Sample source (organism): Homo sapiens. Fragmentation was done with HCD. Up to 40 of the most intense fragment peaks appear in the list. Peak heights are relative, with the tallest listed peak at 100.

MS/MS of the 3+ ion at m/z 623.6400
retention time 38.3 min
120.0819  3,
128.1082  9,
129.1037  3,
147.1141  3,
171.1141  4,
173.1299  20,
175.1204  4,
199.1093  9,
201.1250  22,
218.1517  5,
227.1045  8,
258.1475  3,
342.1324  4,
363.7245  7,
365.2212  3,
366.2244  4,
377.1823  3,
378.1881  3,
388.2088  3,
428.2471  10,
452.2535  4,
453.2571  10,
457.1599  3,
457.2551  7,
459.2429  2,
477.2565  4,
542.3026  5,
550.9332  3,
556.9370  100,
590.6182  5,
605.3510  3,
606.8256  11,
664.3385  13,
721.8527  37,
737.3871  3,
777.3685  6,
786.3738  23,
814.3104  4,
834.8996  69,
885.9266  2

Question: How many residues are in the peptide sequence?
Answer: Peptide length = 16 residues.

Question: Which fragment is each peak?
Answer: internal TP-CO at 171.1141; a_2+ at 173.1299; y_1+ at 175.1204; internal TP at 199.1093; b_2+ at 201.1250; internal PE at 227.1045; internal PED at 342.1324; y_6++ at 363.7245; y_7++ at 428.2471; internal PEDD at 457.1599; y_4+ at 457.2551; y_9++ at 542.3026; y_14+++ at 556.9370; y_15+++ at 590.6182; y_10++ at 606.8256; y_11++ at 664.3385; y_12++ at 721.8527; y_13-H2O++ at 777.3685; y_13++ at 786.3738; y_14++ at 834.8996

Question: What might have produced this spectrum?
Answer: VTPEDDELDELRPGQR
Posterior probability: 0.99
Alternatives: n/a